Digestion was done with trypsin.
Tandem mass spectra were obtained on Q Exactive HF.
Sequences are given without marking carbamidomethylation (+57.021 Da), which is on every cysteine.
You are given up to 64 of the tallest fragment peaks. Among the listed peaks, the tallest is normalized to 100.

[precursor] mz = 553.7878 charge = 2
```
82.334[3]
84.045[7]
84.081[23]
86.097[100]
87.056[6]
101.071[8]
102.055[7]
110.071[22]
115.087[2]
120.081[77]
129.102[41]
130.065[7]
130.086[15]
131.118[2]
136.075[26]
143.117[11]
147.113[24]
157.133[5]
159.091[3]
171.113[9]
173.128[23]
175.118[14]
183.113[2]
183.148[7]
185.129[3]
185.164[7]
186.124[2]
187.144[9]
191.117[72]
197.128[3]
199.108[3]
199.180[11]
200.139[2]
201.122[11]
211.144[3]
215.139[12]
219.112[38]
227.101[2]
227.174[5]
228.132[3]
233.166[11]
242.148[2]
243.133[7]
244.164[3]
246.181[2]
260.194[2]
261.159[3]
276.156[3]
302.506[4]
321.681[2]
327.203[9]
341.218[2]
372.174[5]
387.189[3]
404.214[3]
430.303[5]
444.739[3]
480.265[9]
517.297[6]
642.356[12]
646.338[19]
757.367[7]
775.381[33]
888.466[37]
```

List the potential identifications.
AFLEELQEK
Match probability: 99%
Alternative assignments: none in contention

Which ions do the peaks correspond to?
86.097: immonium L/I, 120.081: immonium F, 191.117: a2, 129.102: y1-H2O, 219.112: b2, 888.466: y7, 775.381: y6, 147.113: y1, 84.081: immonium K-NH3, 646.338: y5, 130.086: y1-NH3, 215.139: internal-LE-CO, 233.166: internal-FL-CO, 101.071: immonium Q, 757.367: y6-H2O, 243.133: internal-LE, 84.045: immonium E-H2O, 102.055: immonium E, 517.297: y4, 372.174: internal-LEE, 387.189: y3-NH3, 276.156: y2, 404.214: y3, 444.739: y7++, 261.159: internal-FL, 242.148: internal-LQ